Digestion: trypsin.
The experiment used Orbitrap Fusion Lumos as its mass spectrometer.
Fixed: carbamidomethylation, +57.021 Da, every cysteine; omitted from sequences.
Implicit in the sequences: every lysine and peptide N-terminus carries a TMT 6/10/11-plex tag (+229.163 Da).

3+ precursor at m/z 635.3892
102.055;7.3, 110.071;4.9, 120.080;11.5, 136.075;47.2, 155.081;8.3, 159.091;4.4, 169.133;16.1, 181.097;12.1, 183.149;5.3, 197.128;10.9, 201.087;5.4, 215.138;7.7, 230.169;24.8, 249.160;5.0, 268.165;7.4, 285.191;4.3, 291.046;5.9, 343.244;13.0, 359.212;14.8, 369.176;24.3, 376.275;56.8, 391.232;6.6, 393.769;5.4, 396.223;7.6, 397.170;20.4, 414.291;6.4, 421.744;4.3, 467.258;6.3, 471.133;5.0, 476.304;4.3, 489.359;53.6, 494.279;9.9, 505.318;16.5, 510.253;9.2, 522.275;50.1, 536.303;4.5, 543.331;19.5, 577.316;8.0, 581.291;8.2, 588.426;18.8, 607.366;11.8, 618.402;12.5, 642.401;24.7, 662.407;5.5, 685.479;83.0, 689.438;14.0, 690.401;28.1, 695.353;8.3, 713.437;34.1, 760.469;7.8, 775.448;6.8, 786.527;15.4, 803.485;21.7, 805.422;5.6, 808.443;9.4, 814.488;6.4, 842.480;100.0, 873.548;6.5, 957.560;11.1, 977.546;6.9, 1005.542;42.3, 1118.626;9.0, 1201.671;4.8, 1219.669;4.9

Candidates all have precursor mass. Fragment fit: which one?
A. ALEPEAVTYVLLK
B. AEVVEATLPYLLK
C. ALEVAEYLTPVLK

C: ALEVAEYLTPVLK.

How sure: 0.99
Peaks accounted for:
- 102.06: immonium E
- 136.08: immonium Y
- 169.13: int(PV-28)
- 197.13: int(PV)
- 201.09: int(AE)
- 215.14: int(LT)
- 230.17: tag ion
- 343.24: y4(2+)
- 376.28: y1
- 393.77: y5(2+)
- 414.29: b2
- 489.36: y2
- 543.33: b3
- 588.43: y3
- 642.40: b4
- 685.48: y4
- 713.44: b5
- 786.53: y5
- 814.49: a6
- 842.48: b6
- 977.55: a7
- 1005.54: b7
- 1118.63: b8
- 1201.67: b9-18
- 1219.67: b9